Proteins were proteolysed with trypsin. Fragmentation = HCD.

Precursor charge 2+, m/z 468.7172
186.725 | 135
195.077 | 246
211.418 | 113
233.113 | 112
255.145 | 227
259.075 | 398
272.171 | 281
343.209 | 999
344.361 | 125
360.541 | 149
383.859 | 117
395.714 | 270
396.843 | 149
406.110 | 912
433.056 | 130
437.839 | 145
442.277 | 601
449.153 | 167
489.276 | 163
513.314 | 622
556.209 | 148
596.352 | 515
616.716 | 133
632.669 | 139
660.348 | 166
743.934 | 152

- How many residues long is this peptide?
  8 residues.

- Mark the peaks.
  y2+ +PR 272.17, y3+ +A 343.21, y4+ +V 442.28, y5+ +A 513.31, y6+ +M(+15.99) 660.35, y2-NH3+ 255.15, y6-CH4SO+ 596.35, b2-H2O+ 259.08, b3-H2O+ 406.11

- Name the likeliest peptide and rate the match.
  EM(+15.99)M(+15.99)AVAPR (confidence 0.99)

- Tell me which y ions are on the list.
  y2, y3, y4, y5 and y6.

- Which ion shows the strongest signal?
  It is y3+ at m/z 343.209: the last 3 residues (APR), charge 1+.

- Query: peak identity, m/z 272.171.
  That peak, m/z 272.171, is y2+: the last 2 residues (PR), charge 1+.

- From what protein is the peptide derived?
  Uncharacterized protein (CT1429, Q8KCJ2), residues 74 to 81.